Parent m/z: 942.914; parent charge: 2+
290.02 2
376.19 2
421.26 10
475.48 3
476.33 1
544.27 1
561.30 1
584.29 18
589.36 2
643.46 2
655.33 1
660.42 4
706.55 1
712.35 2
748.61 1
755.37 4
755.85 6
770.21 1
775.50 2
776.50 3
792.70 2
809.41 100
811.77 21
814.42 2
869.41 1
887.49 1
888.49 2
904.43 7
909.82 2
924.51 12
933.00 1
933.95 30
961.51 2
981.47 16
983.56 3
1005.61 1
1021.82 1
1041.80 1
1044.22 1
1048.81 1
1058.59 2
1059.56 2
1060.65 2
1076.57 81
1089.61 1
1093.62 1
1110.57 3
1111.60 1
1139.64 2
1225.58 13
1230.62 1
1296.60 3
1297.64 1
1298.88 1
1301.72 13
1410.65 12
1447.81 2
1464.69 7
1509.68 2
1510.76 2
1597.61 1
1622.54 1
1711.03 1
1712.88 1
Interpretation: YVIVNADEGDPGAYMDR [0.99]
Molecular formula: C81H121N21O29S | Monoisotopic mass: 1883.8360 Da | Share of listed intensity explained: 87% | Bonds covered: 13 of 16 | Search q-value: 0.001 | Neutral mass: 1883.813 Da | Order taken from the database: Y1-V2, M15-R17
Marked peaks: y(3) at 421.26, y(4) at 584.29, y(5) at 655.33, y(6) at 712.35, y(7) at 809.41, y(8) at 924.51, y(9) at 981.47, y(10) at 1110.57, y(11) at 1225.58, y(12) at 1296.60, y(13) at 1410.65, y(14)^2+ at 755.37, y(15)^2+ at 811.77, b(3) at 376.19, b(4) at 475.48, b(6) at 660.42, b(7) at 775.50, b(8) at 904.43, b(9) at 961.51, b(10) at 1076.57, b(12) at 1230.62, b(13) at 1301.72, b(14) at 1464.69, b(6)-NH3 at 643.46, b(10)-H2O at 1058.59, b(10)-NH3 at 1059.56, b(14)-NH3 at 1447.81, prec-H2O^2+ at 933.95, b(10)-NH3 M+1 at 1060.65, y(10) M+1 at 1111.60, y(12) M+1 at 1297.64

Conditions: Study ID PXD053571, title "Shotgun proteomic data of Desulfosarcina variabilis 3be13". Derived from Desulfosarcina variabilis str. Montpellier. Recorded for this sample: strain: 3be13; material: cell pellet. Proteolysis: trypsin. Mass spectrometer used: Bruker Daltonics amaZon series. Fragments were measured at unit resolution, so match them within 0.5 m/z.